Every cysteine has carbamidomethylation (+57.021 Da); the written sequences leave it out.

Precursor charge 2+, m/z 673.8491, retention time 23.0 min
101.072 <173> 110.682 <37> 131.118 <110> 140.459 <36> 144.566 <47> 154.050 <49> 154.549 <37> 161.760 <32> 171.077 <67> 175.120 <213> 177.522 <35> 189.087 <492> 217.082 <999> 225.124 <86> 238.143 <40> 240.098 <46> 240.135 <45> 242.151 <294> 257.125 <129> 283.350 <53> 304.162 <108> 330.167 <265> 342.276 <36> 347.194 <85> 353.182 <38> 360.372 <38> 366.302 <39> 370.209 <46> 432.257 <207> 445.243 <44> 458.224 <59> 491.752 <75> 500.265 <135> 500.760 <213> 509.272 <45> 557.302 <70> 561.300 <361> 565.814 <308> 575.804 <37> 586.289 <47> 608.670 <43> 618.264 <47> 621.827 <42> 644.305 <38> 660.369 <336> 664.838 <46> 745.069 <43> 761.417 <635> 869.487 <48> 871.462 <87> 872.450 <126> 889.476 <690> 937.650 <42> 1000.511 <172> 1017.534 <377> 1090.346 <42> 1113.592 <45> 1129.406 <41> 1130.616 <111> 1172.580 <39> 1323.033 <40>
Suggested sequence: SELQQTVEKER [99%]
PTMs: none
Chemical formula: C55H95N17O22
Monoisotopic mass: 1345.6838 Da
Mass error: -0.1 ppm
Share of listed intensity explained: 82%
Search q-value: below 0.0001
Stretches of unproven order: S1-E2
What each peak is: immonium Q 101.072, y1 175.120, a2 189.087, b2 217.082, int. LQ 242.151, int. QQ 257.125, y2 304.162, b3 330.167, int. LQQ 370.209, y3 432.257, y7^2 445.243, b4 458.224, y8-H2O^2 500.265, y8-NH3^2 500.760, y8^2 509.272, y9-NH3^2 557.302, y4 561.300, y9^2 565.814, b5 586.289, y10-NH3^2 621.827, y5 660.369, y6 761.417, y7-H2O 871.462, y7-NH3 872.450, y7 889.476, y8-NH3 1000.511, y8 1017.534, y9-NH3 1113.592, y9 1130.616, b10 1172.580

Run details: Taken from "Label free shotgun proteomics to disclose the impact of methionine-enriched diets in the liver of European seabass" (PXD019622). The sample analysed here came from Dicentrarchus labrax. Conditions of this sample: material: liver; time: 85 days of feeding. Digestion enzyme: trypsin. Data were collected on Q Exactive.